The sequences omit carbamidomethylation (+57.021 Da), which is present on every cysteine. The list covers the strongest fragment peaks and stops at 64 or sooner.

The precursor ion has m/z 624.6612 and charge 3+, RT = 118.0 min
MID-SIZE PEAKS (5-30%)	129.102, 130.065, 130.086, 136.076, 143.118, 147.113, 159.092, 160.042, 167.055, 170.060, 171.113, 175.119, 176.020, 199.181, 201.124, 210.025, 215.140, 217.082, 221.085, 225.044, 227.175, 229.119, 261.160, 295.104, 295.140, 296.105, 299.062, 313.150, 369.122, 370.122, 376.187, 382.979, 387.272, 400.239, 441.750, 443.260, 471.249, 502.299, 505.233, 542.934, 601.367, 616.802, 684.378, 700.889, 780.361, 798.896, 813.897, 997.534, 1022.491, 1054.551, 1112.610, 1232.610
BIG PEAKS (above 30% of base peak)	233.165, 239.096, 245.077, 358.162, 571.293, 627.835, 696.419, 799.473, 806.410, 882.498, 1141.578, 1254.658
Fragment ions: 147.11 [y1+], 443.26 [y5+], 696.42 [y7+], 882.50 [y8+], 441.75 [y8++], 997.53 [y9+], 1054.55 [y10+], 1141.58 [y11+], 571.29 [y11++], 1254.66 [y12+], 627.84 [y12++], 684.38 [y13++], 806.41 [y15++], 261.16 [b2+], 376.19 [b3+], 505.23 [b4+], 129.10 [y1-H2O+], 130.09 [y1-NH3+], 201.12 [y2-NH3+], 233.17 [a2+], 199.18 [int IL-CO], 217.08 [int DE-CO], 227.18 [int IL], 229.12 [int LD], 245.08 [int DE], 358.16 [int LDE], 471.25 [int LDEI], 159.09 [Imm-W]
Proposed peptide: FLDEILSGDWPRPAGAK - 99%
PTMs: none | Chemical formula: C86H130N22O25 | Precursor error: +2.1 ppm | Matched intensity: 57% | Order taken from the database: F1-L2, P11-R12, P13-A16

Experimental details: Protein cleavage by trypsin. Spectrometer: Q Exactive.